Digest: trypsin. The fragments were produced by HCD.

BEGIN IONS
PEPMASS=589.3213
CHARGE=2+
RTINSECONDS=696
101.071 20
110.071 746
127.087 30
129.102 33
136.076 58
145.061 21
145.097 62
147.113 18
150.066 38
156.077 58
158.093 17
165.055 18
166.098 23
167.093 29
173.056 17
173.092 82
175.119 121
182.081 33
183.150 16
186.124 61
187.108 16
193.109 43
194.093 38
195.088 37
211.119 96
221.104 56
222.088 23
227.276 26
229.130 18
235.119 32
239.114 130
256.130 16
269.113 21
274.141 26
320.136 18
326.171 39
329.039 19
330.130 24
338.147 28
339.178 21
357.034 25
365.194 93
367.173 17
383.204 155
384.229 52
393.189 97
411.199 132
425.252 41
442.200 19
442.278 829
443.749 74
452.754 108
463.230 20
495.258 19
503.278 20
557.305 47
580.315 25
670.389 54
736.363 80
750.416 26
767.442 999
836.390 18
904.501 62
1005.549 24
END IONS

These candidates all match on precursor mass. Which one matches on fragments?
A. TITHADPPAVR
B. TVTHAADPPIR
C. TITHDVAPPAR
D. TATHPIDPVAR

D, that is, TATHPIDPVAR.

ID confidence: very strong
Annotated peaks: 767.44 -> y7, 442.28 -> y4, 110.07 -> imm(H), 383.20 -> a4, 411.20 -> b4, 239.11 -> TH internal, 175.12 -> y1, 452.75 -> y8++, 393.19 -> b4-H2O, 211.12 -> TH-CO internal, 173.09 -> b2, 736.36 -> b7, 443.75 -> y8-H2O++, 145.10 -> a2, 904.50 -> y8, 221.10 -> TH-H2O internal, 670.39 -> y6, 384.23 -> y7++, 557.31 -> y5, 425.25 -> y4-NH3, 326.17 -> PID internal, 235.12 -> HP internal, 274.14 -> b3, 750.42 -> y7-NH3, 580.32 -> precursor-H2O++, 1005.55 -> y9, 503.28 -> y9++, 463.23 -> HPID internal, 229.13 -> y2-NH3, 158.09 -> y1-NH3, 256.13 -> b3-H2O